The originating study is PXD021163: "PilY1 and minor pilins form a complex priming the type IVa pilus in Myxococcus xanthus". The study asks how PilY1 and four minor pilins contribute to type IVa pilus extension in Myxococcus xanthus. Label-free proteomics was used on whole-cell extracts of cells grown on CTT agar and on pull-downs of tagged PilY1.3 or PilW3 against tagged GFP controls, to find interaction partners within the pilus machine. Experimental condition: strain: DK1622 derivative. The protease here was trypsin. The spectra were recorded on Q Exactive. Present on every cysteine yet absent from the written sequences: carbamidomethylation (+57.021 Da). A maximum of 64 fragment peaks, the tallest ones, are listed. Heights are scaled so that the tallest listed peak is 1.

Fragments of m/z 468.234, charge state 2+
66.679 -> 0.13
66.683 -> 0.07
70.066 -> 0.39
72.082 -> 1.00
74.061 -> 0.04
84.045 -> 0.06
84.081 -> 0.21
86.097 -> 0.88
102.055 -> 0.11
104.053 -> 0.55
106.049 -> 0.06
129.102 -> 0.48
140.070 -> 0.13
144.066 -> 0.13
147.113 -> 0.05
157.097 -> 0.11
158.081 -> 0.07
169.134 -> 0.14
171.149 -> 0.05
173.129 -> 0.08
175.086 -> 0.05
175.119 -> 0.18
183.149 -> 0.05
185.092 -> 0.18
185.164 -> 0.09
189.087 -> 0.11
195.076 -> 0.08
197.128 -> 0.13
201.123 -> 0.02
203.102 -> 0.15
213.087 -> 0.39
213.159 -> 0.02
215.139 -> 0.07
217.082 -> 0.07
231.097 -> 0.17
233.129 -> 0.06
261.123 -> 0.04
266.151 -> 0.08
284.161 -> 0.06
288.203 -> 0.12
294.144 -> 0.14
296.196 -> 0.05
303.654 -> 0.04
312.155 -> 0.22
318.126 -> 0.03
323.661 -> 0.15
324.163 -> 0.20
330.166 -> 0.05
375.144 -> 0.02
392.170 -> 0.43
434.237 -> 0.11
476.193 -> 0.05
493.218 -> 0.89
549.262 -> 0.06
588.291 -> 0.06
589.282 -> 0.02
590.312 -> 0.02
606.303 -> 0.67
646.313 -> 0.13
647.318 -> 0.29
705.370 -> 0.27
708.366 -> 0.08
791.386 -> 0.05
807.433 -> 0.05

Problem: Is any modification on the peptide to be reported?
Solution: Modifications to report: none.

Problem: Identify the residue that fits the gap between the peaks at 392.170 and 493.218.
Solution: With a residue mass of 101.048, threonine (T) matches the gap of 101.048.

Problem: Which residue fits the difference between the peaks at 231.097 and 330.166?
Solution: The gap amounts to 99.069; the matching residue is valine (V) at residue mass 99.068.

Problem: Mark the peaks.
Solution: imm(V) at 72.082, imm(T) at 74.061, imm(E-H2O) at 84.045, imm(L/I) at 86.097, a1 at 102.055, int TV-CO at 173.129, y1 at 175.119, int VL-CO at 185.164, int LT-H2O at 197.128, int TV at 201.123, a2 at 203.102, b2-H2O at 213.087, int VL at 213.159, int LT at 215.139, b2 at 231.097, y5^2+ at 303.654, b3-H2O at 312.155, y2-NH3 at 318.126, b3 at 330.166, y3-NH3 at 375.144, y3 at 392.170, y4-NH3 at 476.193, y4 at 493.218, y5-H2O at 588.291, y5 at 606.303, y6 at 705.370

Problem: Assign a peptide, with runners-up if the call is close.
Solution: ETVLTGCR
Probability correct: 99%

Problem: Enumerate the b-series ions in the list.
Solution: b2 and b3.

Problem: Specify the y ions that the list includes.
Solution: y1, y3, y4, y5 and y6.